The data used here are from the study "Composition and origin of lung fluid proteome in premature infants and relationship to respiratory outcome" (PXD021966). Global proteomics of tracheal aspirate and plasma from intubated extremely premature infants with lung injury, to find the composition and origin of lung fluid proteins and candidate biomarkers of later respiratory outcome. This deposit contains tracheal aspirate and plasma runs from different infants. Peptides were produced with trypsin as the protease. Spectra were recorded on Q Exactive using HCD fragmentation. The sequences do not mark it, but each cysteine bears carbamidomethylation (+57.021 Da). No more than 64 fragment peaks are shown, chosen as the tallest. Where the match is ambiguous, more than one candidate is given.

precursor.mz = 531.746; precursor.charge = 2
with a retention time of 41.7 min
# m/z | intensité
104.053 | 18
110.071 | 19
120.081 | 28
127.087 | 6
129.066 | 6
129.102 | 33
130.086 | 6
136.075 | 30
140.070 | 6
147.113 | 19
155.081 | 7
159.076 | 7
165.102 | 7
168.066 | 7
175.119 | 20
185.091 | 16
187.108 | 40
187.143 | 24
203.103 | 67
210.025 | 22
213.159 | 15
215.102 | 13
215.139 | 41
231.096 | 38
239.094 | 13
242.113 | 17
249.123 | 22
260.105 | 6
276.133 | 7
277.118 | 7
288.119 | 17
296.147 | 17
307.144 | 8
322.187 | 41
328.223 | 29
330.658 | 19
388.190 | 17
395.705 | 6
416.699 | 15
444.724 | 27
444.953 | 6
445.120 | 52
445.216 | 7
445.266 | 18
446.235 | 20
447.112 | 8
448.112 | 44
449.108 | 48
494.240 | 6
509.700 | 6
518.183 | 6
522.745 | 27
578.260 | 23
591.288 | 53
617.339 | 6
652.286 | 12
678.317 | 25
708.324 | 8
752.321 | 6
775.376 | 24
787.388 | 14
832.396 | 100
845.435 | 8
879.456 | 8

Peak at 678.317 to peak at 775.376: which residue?
Observed difference: 97.059. Matching residue: proline (P). Residue mass: 97.053.

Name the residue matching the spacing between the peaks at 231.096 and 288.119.
They sit 57.023 apart, and that matches glycine (G) (residue mass 57.021).

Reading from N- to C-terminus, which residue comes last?
Arginine, i.e. R.

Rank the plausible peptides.
TEGPSPGDFR
Certainty: 0.99
Other contenders: none in contention

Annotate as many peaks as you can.
120.081: F immonium, 175.119: y1, 203.103: a2, 231.096: b2, 242.113: GPS internal, 288.119: b3, 296.147: y5^2, 322.187: y2, 330.658: y6-18^2, 388.190: y7^2, 416.699: y8^2, 494.240: y4, 522.745: parent-18^2, 591.288: y5, 678.317: y6, 775.376: y7, 832.396: y8

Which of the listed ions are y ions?
y1, y2, y4, y5, y6, y7 and y8.

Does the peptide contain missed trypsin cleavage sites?
No site was missed.

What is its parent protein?
Pulmonary surfactant-associated protein A1 (SFTPA1, Q8IWL2), residues 190 to 199; the same sequence is also encoded elsewhere (other genes: 1).